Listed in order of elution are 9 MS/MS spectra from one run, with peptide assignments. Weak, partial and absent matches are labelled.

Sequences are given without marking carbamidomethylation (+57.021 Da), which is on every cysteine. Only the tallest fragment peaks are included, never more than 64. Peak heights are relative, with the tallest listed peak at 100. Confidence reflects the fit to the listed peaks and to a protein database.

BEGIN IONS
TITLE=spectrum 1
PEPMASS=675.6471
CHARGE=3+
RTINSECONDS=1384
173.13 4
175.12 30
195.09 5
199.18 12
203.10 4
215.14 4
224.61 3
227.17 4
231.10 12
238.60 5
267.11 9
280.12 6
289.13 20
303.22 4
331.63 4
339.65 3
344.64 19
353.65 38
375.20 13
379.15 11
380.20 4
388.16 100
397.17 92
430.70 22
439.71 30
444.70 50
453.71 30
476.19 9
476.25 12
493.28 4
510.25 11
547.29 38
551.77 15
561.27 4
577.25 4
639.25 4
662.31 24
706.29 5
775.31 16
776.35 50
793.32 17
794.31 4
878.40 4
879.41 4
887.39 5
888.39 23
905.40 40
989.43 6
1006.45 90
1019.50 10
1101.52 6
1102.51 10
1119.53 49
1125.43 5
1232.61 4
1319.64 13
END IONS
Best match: HGSGHTESILTENDATAER
Estimated confidence: 99%
Lower-ranked matches: -
Mass error: -0.0 ppm
Assignments: 175.12 [y1], 195.09 [b2], 199.18 [internal IL-CO], 203.10 [internal TE-CO], 215.14 [internal LT], 227.17 [internal IL], 231.10 [internal TE], 238.60 [b5++], 280.12 [b6-H2O++], 289.13 [b6++], 344.64 [b7-H2O++], 353.65 [b7++], 375.20 [y3], 388.16 [b8-H2O++], 397.17 [b8++], 444.70 [b9-H2O++], 453.71 [b9++], 476.25 [y4], 510.25 [b10++], 547.29 [y5], 551.77 [b11-H2O++], 577.25 [b6], 662.31 [y6], 706.29 [b7], 775.31 [b8-H2O], 776.35 [y7], 793.32 [b8], 887.39 [y8-H2O], 888.39 [b9-H2O], 905.40 [y8], 989.43 [y9-NH3], 1006.45 [y9], 1019.50 [b10], 1101.52 [y10-H2O], 1119.53 [y10], 1232.61 [y11], 1319.64 [y12]

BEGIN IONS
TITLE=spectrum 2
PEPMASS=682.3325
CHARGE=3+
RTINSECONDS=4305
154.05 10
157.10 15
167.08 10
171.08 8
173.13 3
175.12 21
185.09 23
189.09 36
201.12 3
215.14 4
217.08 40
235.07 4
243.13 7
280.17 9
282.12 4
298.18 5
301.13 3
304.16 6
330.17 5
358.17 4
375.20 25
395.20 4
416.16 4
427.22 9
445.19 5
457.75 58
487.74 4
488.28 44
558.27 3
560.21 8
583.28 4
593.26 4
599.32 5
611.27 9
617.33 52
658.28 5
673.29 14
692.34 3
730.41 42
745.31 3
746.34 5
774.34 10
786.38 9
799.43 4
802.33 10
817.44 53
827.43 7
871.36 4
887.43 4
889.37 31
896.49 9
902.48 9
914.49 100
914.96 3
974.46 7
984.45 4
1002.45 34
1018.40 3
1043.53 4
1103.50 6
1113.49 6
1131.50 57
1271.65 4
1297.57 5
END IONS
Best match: SELGSHYDLEPSLELAER
Estimated confidence: 99%
Lower-ranked matches: -
Mass error: +0.4 ppm
Assignments: 157.10 [internal PS-CO], 167.08 [internal PS-H2O], 173.13 [internal SL-CO], 175.12 [y1], 185.09 [internal PS], 189.09 [a2], 201.12 [internal SL], 215.14 [internal EL-CO], 217.08 [b2], 243.13 [internal EL], 280.17 [internal PSL-H2O], 282.12 [internal GSH], 298.18 [internal PSL], 301.13 [internal HY], 304.16 [y2], 330.17 [b3], 358.17 [y3-NH3], 375.20 [y3], 395.20 [internal LGSH], 416.16 [internal HYD], 427.22 [internal LEPS], 445.19 [b8++], 457.75 [y8++], 488.28 [y4], 583.28 [a6], 593.26 [b6-H2O], 599.32 [y5-H2O], 611.27 [b6], 617.33 [y5], 730.41 [y6], 746.34 [a7], 774.34 [b7], 799.43 [y7-H2O], 817.44 [y7], 871.36 [b8-H2O], 889.37 [b8], 896.49 [y8-H2O], 914.49 [y8], 914.96 [y16++], 974.46 [a9], 984.45 [b9-H2O], 1002.45 [b9], 1043.53 [y9], 1103.50 [a10], 1113.49 [b10-H2O], 1131.50 [b10], 1271.65 [y11], 1297.57 [b12-H2O]

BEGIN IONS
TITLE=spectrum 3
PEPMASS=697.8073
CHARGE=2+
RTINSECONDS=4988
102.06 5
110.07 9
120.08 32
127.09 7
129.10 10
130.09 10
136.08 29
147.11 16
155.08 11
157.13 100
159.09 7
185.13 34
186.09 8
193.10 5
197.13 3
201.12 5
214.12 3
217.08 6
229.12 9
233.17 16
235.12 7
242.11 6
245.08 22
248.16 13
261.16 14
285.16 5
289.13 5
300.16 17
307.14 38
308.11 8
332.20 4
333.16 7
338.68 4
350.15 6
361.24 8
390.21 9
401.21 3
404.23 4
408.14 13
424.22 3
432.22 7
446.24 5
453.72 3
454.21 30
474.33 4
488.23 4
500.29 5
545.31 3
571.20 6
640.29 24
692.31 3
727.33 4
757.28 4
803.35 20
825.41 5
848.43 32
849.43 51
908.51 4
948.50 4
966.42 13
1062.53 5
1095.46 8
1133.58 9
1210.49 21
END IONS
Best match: ALDEYYWFCK
Estimated confidence: 99%
Lower-ranked matches: -
Mass error: -0.9 ppm
Assignments: 102.06 [immonium E], 120.08 [immonium F], 129.10 [y1-H2O], 130.09 [y1-NH3], 136.08 [immonium Y], 147.11 [y1], 157.13 [a2], 159.09 [immonium W], 185.13 [b2], 201.12 [internal LD-CO], 217.08 [internal DE-CO], 229.12 [internal LD], 245.08 [internal DE], 289.13 [y2-H2O], 300.16 [b3], 307.14 [y2], 308.11 [internal FC], 350.15 [internal YW], 408.14 [internal DEY], 454.21 [y3], 571.20 [internal DEYY], 640.29 [y4], 803.35 [y5], 966.42 [y6], 1095.46 [y7], 1210.49 [y8]
Probably co-isolated: IFANVPVFDTGGR/2 at m/z 696.87, with 261.16 [b2], 332.20 [b3], 390.21 [y4], 446.24 [b4], 545.31 [b5], 848.43 [y8]

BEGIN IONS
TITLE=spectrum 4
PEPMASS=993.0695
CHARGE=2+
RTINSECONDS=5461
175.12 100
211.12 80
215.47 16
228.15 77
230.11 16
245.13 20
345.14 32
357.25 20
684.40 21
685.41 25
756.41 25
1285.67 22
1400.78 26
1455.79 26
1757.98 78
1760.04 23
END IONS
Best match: ARPFIYATAPAPLSAAVLR
Estimated confidence: 60%
Lower-ranked matches: -
Assignments: 175.12 [y1], 211.12 [b2-NH3], 228.15 [b2], 230.11 [internal SAA], 245.13 [internal PF], 1400.78 [y14], 1757.98 [y17]

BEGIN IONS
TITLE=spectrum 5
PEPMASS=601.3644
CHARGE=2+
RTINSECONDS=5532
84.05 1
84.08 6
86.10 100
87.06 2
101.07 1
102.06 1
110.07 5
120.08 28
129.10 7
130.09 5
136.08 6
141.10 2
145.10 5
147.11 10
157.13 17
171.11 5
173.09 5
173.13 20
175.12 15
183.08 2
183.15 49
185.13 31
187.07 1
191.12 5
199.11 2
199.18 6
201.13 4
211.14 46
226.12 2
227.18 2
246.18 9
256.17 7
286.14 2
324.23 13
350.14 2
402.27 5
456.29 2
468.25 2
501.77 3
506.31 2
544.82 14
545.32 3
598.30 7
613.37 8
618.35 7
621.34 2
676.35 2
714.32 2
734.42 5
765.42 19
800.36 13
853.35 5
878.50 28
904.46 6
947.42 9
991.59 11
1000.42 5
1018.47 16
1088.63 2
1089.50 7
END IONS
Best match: LPILFSEGVVK
Estimated confidence: 99%
Lower-ranked matches: -
Mass error: +2.0 ppm
Assignments: 84.05 [immonium E-H2O], 84.08 [immonium K-NH3], 86.10 [immonium L/I], 102.06 [immonium E], 120.08 [immonium F], 129.10 [y1-H2O], 130.09 [y1-NH3], 147.11 [y1], 183.15 [a2], 187.07 [internal EG], 199.18 [internal IL-CO], 211.14 [b2], 227.18 [internal IL], 246.18 [y2], 286.14 [internal EGV], 324.23 [b3], 402.27 [y4], 544.82 [y10++], 618.35 [y6], 765.42 [y7], 878.50 [y8], 991.59 [y9]
Probably co-isolated: IAAFSDFFER/2 at m/z 601.80, with 175.12 [y1], 185.13 [b2], 256.17 [b3], 598.30 [y4], 800.36 [y6], 947.42 [y7], 1018.47 [y8], 1089.50 [y9]

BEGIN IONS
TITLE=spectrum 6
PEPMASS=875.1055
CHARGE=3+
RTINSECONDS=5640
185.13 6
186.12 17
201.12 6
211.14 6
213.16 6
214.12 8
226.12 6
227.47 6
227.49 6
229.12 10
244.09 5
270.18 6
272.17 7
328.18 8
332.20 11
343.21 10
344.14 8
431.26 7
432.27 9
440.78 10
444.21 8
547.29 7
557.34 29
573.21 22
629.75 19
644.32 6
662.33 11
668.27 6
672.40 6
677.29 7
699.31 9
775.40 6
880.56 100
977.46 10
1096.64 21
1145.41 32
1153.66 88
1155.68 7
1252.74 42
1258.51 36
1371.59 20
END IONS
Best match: GGHATEDTCTDLLVGSEPLILTAPR
Estimated confidence: 90%
Lower-ranked matches: -
Mass error: -0.5 ppm
Assignments: 201.12 [internal DL-CO], 211.14 [internal PL], 213.16 [internal LV], 214.12 [y4-NH3++], 229.12 [internal DL], 272.17 [y2], 343.21 [y3], 432.27 [y8-NH3++], 440.78 [y8++], 557.34 [y5], 573.21 [b11++], 629.75 [b12++], 668.27 [b7], 677.29 [b13-H2O++], 880.56 [y8], 1096.64 [y10], 1145.41 [b11], 1153.66 [y11], 1252.74 [y12], 1258.51 [b12], 1371.59 [b13]

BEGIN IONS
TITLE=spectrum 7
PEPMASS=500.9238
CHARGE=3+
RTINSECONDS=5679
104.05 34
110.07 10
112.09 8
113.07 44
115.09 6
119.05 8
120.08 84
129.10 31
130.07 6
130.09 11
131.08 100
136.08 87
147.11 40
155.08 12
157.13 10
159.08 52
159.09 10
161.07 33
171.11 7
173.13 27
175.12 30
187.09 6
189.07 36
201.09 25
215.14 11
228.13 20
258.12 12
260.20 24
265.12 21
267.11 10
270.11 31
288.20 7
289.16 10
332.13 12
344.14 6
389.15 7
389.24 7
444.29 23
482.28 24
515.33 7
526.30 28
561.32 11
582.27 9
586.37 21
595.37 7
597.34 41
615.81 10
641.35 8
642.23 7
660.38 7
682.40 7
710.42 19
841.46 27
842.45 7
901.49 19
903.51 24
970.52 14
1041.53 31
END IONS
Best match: SAIGMAEMLAHEIK
Estimated confidence: 99%
Lower-ranked matches: -
Mass error: +1.3 ppm
Assignments: 104.05 [immonium M], 110.07 [immonium H], 129.10 [y1-H2O], 130.09 [y1-NH3], 131.08 [a2], 147.11 [y1], 159.08 [b2], 260.20 [y2], 332.13 [internal MAE], 389.15 [internal GMAE], 389.24 [y3], 526.30 [y4], 597.34 [y5], 710.42 [y6], 841.46 [y7], 970.52 [y8], 1041.53 [y9]

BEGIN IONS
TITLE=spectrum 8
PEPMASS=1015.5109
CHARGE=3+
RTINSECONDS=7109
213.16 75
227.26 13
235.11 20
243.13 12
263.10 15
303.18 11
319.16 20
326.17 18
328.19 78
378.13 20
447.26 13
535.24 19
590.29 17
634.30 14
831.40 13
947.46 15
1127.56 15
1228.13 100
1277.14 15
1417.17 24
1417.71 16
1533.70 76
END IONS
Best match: LVDFDPLDLNAGIKPSLAESWEVSEDGK
Estimated confidence: 90%
Lower-ranked matches: -
Mass error: +2.7 ppm
Assignments: 213.16 [b2], 235.11 [internal DF-CO], 263.10 [internal DF], 319.16 [y3], 326.17 [internal DPL], 328.19 [b3], 378.13 [internal DFD], 535.24 [y5], 590.29 [b5], 634.30 [y6], 831.40 [y15++], 1228.13 [y23++], 1533.70 [y14]

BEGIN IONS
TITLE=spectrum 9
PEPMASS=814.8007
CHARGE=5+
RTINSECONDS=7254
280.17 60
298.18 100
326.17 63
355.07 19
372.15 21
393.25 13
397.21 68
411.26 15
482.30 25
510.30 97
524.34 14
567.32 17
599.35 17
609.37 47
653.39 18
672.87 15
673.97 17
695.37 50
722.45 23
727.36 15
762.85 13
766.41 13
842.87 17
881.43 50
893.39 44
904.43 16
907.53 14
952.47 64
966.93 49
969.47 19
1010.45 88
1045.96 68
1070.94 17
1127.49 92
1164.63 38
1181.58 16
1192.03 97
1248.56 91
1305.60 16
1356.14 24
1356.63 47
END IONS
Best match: VLPDIALGQADAPVTIIEYASFTCSHCAAFHDQNLPK
Estimated confidence: 90%
Lower-ranked matches: -
Mass error: -1.0 ppm
Assignments: 280.17 [internal PVT-H2O], 298.18 [internal PVT], 326.17 [internal LPD], 372.15 [internal GQAD], 397.21 [internal PDIA], 411.26 [internal PVTI], 510.30 [internal PDIAL], 524.34 [internal PVTII], 567.32 [internal PDIALG], 599.35 [y5], 609.37 [b6], 653.39 [internal PVTIIE], 673.97 [y17+++], 722.45 [b7], 762.85 [y13++], 842.87 [y14++], 893.39 [y15++], 907.53 [b9], 966.93 [y16++], 969.47 [y25+++], 1010.45 [y17++], 1045.96 [y18++], 1127.49 [y19++], 1164.63 [b12], 1192.03 [y20++], 1248.56 [y21++]

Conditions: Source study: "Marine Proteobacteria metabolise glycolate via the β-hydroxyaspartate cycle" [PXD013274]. Organism: Paracoccus denitrificans PD1222. Sample conditions: strain: PD1222; material: cells; time: mid-exponential phase; extract: SDS lysate, tryptic peptides (SP3). The proteins underwent trypsin digestion. The mass spectrometer used for acquisition was Q Exactive.